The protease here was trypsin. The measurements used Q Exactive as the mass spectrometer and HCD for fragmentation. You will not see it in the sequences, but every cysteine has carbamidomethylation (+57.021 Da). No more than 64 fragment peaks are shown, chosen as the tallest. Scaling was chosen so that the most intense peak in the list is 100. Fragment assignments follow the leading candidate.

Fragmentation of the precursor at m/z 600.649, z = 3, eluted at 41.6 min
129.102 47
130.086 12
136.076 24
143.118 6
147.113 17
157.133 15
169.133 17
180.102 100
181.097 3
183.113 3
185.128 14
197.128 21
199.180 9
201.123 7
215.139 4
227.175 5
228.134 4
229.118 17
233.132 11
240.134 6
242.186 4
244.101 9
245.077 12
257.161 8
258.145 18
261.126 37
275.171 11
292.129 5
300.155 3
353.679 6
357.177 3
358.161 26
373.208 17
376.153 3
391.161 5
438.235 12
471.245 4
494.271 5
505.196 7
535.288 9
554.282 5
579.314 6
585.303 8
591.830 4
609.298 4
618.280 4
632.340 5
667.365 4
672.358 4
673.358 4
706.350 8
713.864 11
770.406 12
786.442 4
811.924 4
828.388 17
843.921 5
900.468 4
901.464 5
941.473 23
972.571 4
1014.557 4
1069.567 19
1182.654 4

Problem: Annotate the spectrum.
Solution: y1 = 147.113, y2 = 275.171, y3 = 438.235, y4 = 585.303, y6 = 828.388, y7 = 941.473, y7++ = 471.245, y8 = 1069.567, y8++ = 535.288, y9 = 1182.654, y9++ = 591.830, y11++ = 713.864, y12++ = 770.406, y13++ = 843.921, b2 = 261.126, b5 = 618.280, y1-H2O = 129.102, y1-NH3 = 130.086, y2-H2O = 257.161, y2-NH3 = 258.145, y13-CH4SO++ = 811.924, b2-CH4SO = 197.128, b5-CH4SO = 554.282, b6-CH4SO = 667.365, a2 = 233.132, prec-CH4SO+++ = 579.314, prec++ = 900.468, internal-LNE = 357.177, internal-IDE = 358.161, internal-M[Oxidation]ID = 376.153, internal-NEF = 391.161, internal-M[Oxidation]IDE = 505.196, imm(Y) = 136.076

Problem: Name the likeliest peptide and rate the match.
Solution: LM[Oxidation]IDEIKLNEFYQK, probability 99%

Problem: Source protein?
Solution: Lipoprotein (Cthe_1098, A3DEF1, Acetivibrio thermocellus), residues 391 to 404.

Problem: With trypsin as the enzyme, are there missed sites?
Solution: 1: after K7.

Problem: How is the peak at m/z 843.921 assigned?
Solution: You are looking at y13++ at m/z 843.921, which corresponds to the last 13 residues (MIDEIKLNEFYQK), charge 2+.